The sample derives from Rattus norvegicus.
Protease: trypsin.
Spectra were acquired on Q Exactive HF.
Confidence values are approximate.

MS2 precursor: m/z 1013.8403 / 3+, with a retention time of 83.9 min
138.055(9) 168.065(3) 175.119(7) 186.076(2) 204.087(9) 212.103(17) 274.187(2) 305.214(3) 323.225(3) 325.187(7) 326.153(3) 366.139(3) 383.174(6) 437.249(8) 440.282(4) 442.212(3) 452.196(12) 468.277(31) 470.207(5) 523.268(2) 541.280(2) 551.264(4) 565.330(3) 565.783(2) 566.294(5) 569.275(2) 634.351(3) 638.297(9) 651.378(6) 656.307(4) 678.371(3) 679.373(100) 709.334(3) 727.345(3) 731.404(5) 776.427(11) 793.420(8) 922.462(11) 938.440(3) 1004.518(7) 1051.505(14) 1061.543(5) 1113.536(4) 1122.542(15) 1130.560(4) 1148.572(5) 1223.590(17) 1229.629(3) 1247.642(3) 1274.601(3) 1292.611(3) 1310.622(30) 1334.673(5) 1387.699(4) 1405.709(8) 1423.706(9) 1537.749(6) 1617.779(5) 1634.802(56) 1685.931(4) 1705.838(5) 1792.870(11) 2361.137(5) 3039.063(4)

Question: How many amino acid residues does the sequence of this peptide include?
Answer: Length: 25 residues.

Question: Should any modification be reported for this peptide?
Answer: Yes. Present: a TMTpro tag on the N-terminus.

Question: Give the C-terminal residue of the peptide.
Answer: R (arginine).

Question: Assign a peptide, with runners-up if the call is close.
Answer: (tmtpro)-YPNPPMGSVSAPNLSTAEENLEYVR (confidence 99%)

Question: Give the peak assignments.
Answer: 679.373 b3, 1634.802 y14, 468.277 b1, 1310.622 y11, 1223.590 y10, 212.103 PN internal, 1122.542 y9, 1051.505 y8, 1792.870 y16, 776.427 b4, 922.462 y7, 1423.706 y12, 1405.709 b11, 793.420 y6, 437.249 y3, 1004.518 b6, 325.187 PNL internal, 175.119 y1, 383.174 PPMG internal, 651.378 a3, 1537.749 y13, 1148.572 b8, 470.207 PPMGS internal, 1705.838 y15, 1617.779 y14-NH3, 1334.673 b10, 566.294 y4, 1061.543 b7, 2361.137 b20, 440.282 a1, 1387.699 b11-H2O, 1130.560 b8-H2O, 1247.642 b9, 326.153 PPM internal, 305.214 whole tag, 565.330 b2, 1229.629 b9-H2O, 1292.611 y11-H2O, 274.187 y2, 569.275 PPMGSV internal

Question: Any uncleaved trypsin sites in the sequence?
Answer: No missed sites.